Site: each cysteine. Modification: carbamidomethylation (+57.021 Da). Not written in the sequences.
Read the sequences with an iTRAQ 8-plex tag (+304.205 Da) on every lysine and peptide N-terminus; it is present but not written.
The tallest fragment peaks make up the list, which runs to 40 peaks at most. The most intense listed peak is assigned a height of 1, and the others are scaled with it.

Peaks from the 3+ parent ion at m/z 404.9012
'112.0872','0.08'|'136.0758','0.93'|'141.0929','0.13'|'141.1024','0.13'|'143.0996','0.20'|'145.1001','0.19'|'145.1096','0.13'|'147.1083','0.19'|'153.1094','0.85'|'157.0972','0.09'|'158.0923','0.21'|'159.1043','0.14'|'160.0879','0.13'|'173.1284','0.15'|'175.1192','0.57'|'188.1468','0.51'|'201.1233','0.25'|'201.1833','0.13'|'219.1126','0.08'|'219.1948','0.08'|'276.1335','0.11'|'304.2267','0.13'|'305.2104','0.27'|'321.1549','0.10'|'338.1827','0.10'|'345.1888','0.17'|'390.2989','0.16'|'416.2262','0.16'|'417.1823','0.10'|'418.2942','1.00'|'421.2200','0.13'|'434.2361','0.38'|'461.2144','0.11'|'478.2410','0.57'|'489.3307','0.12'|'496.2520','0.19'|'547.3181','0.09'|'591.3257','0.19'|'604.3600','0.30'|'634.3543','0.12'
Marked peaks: R-NH3 immonium at 112.0872, Y immonium at 136.0758, y1-NH3 at 158.0923, y1 at 175.1192, intact tag at 305.2104, y2-NH3 at 321.1549, y2 at 338.1827, a1 at 390.2989, b1 at 418.2942, y3-H2O at 421.2200, y4-H2O at 478.2410, b2 at 489.3307, y4 at 496.2520, y5-H2O at 591.3257, b3 at 604.3600
Peptide: LADIGTYR (confidence 0.99)
PTMs: only the fixed ones | Theoretical neutral mass: 1211.6817 Da | Precursor mass error: +0.1 ppm | Explained intensity: 51% | Bonds covered: 6 of 7 | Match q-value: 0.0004 | From protein: Small ribosomal subunit protein uS13 (rpsM, B0JY40) | Organism: Microcystis aeruginosa | Precursor neutral mass: 1211.682 Da | Order not shown by the fragments: G5-T6

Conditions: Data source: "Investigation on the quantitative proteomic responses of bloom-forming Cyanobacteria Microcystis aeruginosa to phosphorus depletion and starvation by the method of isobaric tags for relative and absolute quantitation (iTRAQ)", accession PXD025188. Origin (species): Microcystis aeruginosa. Experimental condition: strain: FACHB-905; material: cells; medium: BG-11 with varied phosphorus; time: 7 days; mixed conditions: phosphorus 5.4 mg/L (2 replicates), 0.054 mg/L (3 replicates), 0 mg/L (3 replicates); fraction: SCX fraction 5. The proteins had been digested by trypsin. Recorded with HCD fragmentation (instrument: Q Exactive HF).